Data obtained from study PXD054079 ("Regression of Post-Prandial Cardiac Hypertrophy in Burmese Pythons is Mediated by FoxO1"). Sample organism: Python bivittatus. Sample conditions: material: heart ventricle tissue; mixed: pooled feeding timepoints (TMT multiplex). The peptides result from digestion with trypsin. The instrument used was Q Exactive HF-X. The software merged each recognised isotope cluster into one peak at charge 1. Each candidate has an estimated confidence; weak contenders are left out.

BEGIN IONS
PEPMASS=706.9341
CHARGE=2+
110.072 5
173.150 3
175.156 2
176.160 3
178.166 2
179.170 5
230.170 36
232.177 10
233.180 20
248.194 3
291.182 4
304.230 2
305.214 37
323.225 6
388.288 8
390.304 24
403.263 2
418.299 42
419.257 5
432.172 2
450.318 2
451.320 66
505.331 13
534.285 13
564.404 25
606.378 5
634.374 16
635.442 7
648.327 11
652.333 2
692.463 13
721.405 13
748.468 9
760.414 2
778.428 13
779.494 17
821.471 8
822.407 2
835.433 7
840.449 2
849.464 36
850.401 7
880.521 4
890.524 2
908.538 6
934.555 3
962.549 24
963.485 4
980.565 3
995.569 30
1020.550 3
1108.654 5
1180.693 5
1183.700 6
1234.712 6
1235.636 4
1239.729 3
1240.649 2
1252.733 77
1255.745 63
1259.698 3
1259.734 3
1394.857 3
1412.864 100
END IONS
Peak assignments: 451.320 (y_1 +K(+304.21)) | 564.404 (y_2 +I) | 635.442 (y_3 +A) | 692.463 (y_4 +G) | 779.494 (y_5 +S) | 908.538 (y_6 +E) | 995.569 (y_7 +S) | 418.299 (b_1 +(+304.21)-I) | 505.331 (b_2 +S) | 634.374 (b_3 +E) | 721.405 (b_4 +S) | 778.428 (b_5 +G) | 849.464 (b_6 +A) | 962.549 (b_7 +I) | 890.524 (y_6-18) | 760.414 (b_5-18) | 390.304 (a_1) | 606.378 (a_3) | 821.471 (a_6) | 934.555 (a_7) | 1412.864 (precursor) | 305.214 (whole tag)
Match: (+304.21)-ISESGAIK(+304.21)
Confidence: 0.99
Alternatives: n/a
Modifications: a TMTpro tag on the N-terminus and a TMTpro tag on K8
Theoretical neutral mass: 1411.8532 Da
Share of listed intensity explained: 58%
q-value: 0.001
Protein match: Phosducin-like protein 3 (PDCL3, A0A9F2WFL7)
Position in protein: 200-207
Taxon: Python bivittatus
Observed mass: 1411.854 Da